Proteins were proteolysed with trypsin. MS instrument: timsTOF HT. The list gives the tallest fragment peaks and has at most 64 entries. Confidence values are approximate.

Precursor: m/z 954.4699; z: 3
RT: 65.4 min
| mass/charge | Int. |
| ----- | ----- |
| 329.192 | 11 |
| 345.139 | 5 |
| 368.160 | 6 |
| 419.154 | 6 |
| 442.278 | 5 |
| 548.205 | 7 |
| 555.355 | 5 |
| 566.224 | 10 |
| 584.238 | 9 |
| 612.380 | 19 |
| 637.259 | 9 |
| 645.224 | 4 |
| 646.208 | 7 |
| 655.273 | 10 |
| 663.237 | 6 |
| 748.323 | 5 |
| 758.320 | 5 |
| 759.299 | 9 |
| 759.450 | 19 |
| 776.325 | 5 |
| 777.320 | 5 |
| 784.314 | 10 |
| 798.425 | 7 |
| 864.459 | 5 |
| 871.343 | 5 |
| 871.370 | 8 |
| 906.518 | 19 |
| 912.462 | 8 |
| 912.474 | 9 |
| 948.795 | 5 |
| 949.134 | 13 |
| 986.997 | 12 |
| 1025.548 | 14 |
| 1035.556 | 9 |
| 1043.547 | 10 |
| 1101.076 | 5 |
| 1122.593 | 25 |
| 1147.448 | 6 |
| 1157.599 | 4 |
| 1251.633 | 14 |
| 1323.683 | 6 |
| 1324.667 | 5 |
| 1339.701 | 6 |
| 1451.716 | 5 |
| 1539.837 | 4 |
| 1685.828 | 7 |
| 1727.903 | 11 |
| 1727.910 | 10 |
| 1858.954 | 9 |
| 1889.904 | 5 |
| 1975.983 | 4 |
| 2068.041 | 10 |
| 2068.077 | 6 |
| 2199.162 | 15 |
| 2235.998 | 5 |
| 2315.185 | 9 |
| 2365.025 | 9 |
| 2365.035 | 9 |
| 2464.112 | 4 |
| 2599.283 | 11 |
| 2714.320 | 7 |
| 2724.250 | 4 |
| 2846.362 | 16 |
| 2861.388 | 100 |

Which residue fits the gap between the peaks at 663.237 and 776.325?
They sit 113.088 apart, and that matches leucine or isoleucine (L/I) (residue mass 113.084).

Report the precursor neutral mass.
2860.388 Da, i.e. (m/z − 1.00728) × 3.

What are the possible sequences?
FDGNNDLLNMSTSLSNLLNGTINHTR
Confidence in the match: 99%
Not ruled out: nothing close

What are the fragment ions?
ion	m/z
y7	798.425
y8	912.462
y9	1025.548
y12	1339.701
y14	1539.837
y16	1727.903
y16 2+	864.459
y17	1858.954
y18 2+	986.997
y19 2+	1043.547
y20	2199.162
y21 2+	1157.599
y24	2599.283
y25	2714.320
b5	548.205
b6	663.237
b7	776.325
y19-H2O	2068.077
b6-H2O	645.224
b6-NH3	646.208
b7-H2O	758.320
b7-NH3	759.299
a7	748.323
prec-NH3 3+	948.795
prec	2861.388
prec-NH3 3+ isotope	949.134
Probably mixed in: GYFSEAESEFFGLIGPR, 2+, precursor 953.45. Ions: y3 329.192, b3 368.160, y4 442.278, b5 584.238, y6 612.380, b6 655.273, y7 759.450, b7 784.314, b8 871.343, y8 906.518, y10 1122.593, y11 1251.633, y13 1451.716, y15 1685.828